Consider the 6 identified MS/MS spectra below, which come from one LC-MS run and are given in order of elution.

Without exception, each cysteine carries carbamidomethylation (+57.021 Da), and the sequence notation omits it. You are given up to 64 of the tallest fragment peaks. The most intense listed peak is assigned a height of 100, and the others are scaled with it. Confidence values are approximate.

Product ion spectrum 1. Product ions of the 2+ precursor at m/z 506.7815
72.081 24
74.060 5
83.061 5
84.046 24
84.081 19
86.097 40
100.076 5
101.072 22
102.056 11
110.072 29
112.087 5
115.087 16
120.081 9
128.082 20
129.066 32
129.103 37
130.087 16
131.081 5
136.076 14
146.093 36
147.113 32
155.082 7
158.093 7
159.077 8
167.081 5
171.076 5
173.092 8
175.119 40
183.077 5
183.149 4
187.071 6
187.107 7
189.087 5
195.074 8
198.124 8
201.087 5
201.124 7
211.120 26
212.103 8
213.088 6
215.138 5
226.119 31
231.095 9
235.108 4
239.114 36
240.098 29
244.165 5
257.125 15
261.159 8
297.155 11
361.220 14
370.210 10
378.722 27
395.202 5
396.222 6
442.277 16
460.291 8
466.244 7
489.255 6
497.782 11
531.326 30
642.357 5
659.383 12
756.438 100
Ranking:
- QQPQAVSVR [99%]
Modified residues: none
Precursor mass error: +2.3 ppm
Matched intensity: 49%
Backbone bonds with an ion: 6 of 8
Taxon: Caenorhabditis elegans
Peaks accounted for:
ion	m/z
imm. V	72.08
imm. Q-NH3	84.05
a1	101.07
imm. R-NH3	112.09
y1-NH3	158.09
y1	175.12
int VS	187.11
int QP-CO	198.12
int QP	226.12
b2-H2O	239.11
b2-NH3	240.10
b2	257.13
int PQA	297.16
y3	361.22
y7-NH3++	370.21
y7++	378.72
int PQAV	396.22
y4-H2O	442.28
y4	460.29
y5	531.33
y6-NH3	642.36
y6	659.38
y7	756.44

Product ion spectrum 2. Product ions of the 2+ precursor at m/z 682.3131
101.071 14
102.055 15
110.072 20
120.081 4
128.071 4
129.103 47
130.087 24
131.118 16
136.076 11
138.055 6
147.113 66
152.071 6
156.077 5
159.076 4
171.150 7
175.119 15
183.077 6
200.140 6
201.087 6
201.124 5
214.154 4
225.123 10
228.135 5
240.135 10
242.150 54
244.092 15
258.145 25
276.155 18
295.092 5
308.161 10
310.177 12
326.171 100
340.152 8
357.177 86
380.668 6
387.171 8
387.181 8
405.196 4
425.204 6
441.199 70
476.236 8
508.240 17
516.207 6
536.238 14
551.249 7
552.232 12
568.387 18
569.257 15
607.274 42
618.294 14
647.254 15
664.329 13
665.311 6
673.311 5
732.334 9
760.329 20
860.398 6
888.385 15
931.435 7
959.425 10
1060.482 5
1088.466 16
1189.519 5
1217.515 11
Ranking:
- RDDEMIQAEEK [99%]
Modified residues: none
Precursor mass error: +2.3 ppm
Matched intensity: 32%
Backbone bonds with an ion: 6 of 10
Taxon: Caenorhabditis elegans
Peaks accounted for:
ion	m/z
imm. Q	101.07
imm. E	102.06
y1-H2O	129.10
y1-NH3	130.09
y1	147.11
y2-H2O	258.15
y2	276.16
b6++	380.67
y3	405.20
y4	476.24
b4	516.21
precursor-H2O++	673.31
a6	732.33
b6	760.33
a7	860.40
b7	888.39
a8	931.44
b8	959.43
b9	1088.47
a10	1189.52
b10	1217.52

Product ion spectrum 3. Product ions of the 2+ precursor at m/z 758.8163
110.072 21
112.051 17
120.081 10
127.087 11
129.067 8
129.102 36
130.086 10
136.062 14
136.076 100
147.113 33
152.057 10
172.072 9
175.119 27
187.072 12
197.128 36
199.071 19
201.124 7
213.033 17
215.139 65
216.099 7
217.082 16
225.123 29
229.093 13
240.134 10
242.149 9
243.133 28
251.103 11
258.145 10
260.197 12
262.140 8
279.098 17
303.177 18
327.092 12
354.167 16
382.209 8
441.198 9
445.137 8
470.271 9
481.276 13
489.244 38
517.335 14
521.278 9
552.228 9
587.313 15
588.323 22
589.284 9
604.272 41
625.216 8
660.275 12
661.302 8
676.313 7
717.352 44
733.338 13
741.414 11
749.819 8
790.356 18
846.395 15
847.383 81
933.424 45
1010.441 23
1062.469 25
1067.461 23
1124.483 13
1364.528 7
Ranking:
- YDNGGYGGGSGGGGRW [99%]
Modified residues: none
Precursor mass error: +3.5 ppm
Matched intensity: 27%
Backbone bonds with an ion: 9 of 15
Taxon: Caenorhabditis elegans
Peaks accounted for:
ion	m/z
imm. Y	136.08
int GGG	172.07
int NGG	229.09
a2	251.10
b2	279.10
y6	589.28
y7	676.31
y8	733.34
y9	790.36
y10	847.38
y11	1010.44
y12	1067.46
y13	1124.48

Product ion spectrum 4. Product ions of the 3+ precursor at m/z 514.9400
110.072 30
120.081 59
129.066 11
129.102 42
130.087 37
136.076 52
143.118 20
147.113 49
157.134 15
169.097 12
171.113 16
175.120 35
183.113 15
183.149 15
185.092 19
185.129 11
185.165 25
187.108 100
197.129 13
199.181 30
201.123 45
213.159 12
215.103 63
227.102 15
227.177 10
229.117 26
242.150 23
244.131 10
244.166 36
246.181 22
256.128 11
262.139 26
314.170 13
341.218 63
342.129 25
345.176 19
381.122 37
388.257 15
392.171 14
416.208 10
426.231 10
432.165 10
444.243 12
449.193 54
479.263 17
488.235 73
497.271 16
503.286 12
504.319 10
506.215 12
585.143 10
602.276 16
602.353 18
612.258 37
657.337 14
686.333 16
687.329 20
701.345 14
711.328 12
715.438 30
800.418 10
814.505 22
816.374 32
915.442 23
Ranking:
- TTAAVALVDVNPEDK [99%]
Modified residues: none
Precursor mass error: +2.9 ppm
Matched intensity: 29%
Backbone bonds with an ion: 9 of 14
Taxon: Caenorhabditis elegans
Peaks accounted for:
ion	m/z
y1-H2O	129.10
y1-NH3	130.09
y1	147.11
b2-H2O	185.09
int AAV	242.15
y2-H2O	244.13
b3-H2O	256.13
y2	262.14
int VDV	314.17
int PED	342.13
b4	345.18
b5-H2O	426.23
b5	444.24
y4	488.24
b6-H2O	497.27
y5	602.28
y6	701.35
y7	816.37
y8	915.44

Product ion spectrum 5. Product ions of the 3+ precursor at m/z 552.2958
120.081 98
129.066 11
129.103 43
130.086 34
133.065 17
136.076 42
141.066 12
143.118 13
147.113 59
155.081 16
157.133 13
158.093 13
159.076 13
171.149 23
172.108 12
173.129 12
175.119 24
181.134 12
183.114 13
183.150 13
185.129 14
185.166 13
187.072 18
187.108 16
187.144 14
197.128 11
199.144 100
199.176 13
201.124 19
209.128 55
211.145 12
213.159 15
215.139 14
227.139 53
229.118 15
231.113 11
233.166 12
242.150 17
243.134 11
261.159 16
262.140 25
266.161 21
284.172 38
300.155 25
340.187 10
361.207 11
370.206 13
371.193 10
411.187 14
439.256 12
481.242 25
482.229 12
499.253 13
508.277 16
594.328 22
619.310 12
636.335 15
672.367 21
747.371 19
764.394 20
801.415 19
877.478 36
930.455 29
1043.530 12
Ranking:
- QAIDALIEESSTIHK [98%]
Modified residues: none
Precursor mass error: +5.0 ppm
Matched intensity: 29%
Backbone bonds with an ion: 7 of 14
Taxon: Caenorhabditis elegans
Peaks accounted for:
ion	m/z
y1-H2O	129.10
y1-NH3	130.09
y1	147.11
a2	172.11
y2-H2O	266.16
y2	284.17
int AID	300.16
int AIDA	371.19
b4-NH3	411.19
b5-H2O	481.24
b5-NH3	482.23
b5	499.25
b6-H2O	594.33
y6	672.37
y7	801.42
y8	930.46
y9	1043.53

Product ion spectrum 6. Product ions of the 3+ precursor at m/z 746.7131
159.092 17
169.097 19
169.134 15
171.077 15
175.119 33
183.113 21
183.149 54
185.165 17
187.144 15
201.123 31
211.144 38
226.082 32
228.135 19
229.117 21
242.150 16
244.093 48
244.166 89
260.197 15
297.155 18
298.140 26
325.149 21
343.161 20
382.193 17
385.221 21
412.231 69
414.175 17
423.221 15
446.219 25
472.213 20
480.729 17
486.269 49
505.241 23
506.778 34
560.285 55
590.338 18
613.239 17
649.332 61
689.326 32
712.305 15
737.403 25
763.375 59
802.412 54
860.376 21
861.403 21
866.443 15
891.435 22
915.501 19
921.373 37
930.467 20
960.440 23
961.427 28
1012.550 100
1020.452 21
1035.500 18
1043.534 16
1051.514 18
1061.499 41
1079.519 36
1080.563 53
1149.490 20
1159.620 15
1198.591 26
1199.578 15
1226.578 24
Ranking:
- RVETYNQSTFPIIEHFEK [99%]
Modified residues: none
Precursor mass error: +2.6 ppm
Matched intensity: 49%
Backbone bonds with an ion: 12 of 17
Taxon: Caenorhabditis elegans
Peaks accounted for:
ion	m/z
int PI-CO	183.15
int VE-CO	201.12
int PI	211.14
int VE	229.12
b6++	382.19
b3	385.22
y3	423.22
b7++	446.22
b8-H2O++	480.73
b4	486.27
y8++	506.78
y4	560.29
b5	649.33
y5	689.33
int PIIEHF	737.40
b6	763.38
y6	802.41
b7	891.44
y7	915.50
y8	1012.55
a9	1051.51
b9-H2O	1061.50
b9	1079.52
y9	1159.62
a10	1198.59
b10	1226.58

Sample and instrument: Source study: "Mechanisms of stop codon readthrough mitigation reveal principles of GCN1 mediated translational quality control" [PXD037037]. Organisms in this study: Caenorhabditis elegans and Homo sapiens. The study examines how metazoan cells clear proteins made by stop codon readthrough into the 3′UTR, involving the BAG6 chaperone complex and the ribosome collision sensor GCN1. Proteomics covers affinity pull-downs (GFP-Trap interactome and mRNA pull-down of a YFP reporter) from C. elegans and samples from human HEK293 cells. For digestion, trypsin was used. Spectra from Q Exactive HF, fragmentation method HCD.